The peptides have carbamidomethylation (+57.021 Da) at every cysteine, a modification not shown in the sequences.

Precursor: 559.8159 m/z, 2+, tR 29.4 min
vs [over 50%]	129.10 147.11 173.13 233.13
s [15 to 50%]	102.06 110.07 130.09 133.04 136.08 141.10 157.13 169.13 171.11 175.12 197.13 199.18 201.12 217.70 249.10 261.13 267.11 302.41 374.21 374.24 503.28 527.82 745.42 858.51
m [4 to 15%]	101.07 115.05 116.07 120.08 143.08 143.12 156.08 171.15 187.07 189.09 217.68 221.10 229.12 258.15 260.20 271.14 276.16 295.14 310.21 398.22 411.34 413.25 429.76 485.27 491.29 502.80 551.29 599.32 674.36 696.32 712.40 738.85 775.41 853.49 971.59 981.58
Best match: M[+15.9949]LIK[+114.0429]ENIK - very high
Molecular formula: C48H87N13O15S
Precursor error: +0.6 ppm
Intensity explained: 42%
Cleavages seen: 7 of 7
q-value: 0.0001
Protein match: Intermembrane lipid transfer protein VPS13B (VPS13B, Q7Z7G8)
Location: 3265-3272
Observed mass: 1117.617 Da
Order taken from the database: none
Assigned peaks: a2 233.13; y1 147.11; y1-H2O 129.10; y6 858.51; y5 745.42; b2 261.13; y1-NH3 130.09; y4 503.28; b3 374.21; parent-CH4SO²⁺ 527.82; y3 374.24; immonium E 102.06; b2-CH4SO 197.13; int(IK[+114.0429]EN) 599.32; y4-H2O 485.27; b3-CH4SO 310.21; y6²⁺ 429.76; y2 260.20; y7 971.59

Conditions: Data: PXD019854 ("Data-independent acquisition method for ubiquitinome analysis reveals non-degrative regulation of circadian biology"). Derived from Homo sapiens. The sample: strain: U2OS; material: cells; treatment: MG132 (proteasome inhibitor); dose: 10 µM; time: 4 h; medium: DMEM with 10% fetal bovine serum; extract: diGly (K-ε-GG) antibody enrichment; fraction: pool P1. Digestion was done with trypsin. Instrument = Q Exactive; fragmentation = HCD.